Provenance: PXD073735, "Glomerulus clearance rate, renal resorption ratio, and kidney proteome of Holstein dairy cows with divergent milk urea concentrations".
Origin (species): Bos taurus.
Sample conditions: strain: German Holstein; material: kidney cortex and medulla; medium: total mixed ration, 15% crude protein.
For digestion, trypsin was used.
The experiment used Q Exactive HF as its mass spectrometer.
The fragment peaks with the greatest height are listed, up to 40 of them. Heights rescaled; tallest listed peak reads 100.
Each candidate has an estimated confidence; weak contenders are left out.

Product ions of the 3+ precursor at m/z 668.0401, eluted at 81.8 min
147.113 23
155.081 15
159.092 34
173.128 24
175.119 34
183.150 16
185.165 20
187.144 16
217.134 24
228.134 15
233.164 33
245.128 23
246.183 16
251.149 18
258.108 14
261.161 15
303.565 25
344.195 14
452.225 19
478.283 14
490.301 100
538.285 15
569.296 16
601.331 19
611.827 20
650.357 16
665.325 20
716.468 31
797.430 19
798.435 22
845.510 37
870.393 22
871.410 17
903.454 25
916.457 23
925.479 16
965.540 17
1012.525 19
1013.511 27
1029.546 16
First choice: LKEFM(+15.99)PPGLQELIPFVK 99%
Mods: oxidation on M5
Calculated monoisotopic mass: 2001.1009 Da
Intensity explained: 38%
Cleavages seen: 8 of 16
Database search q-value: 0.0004
Species: Bos taurus
Residues whose order the peaks leave open: L1-M5, P6-G8, P14-F15
Peak annotations:
147.113,y1
246.183,y2
490.301,y4
716.468,y6
845.510,y7
665.325,b5
916.457,b8
1029.546,b9
478.283,y8-18^2
601.331,b5-64
965.540,b9-64
1012.525,b9-17
344.195,internal PFV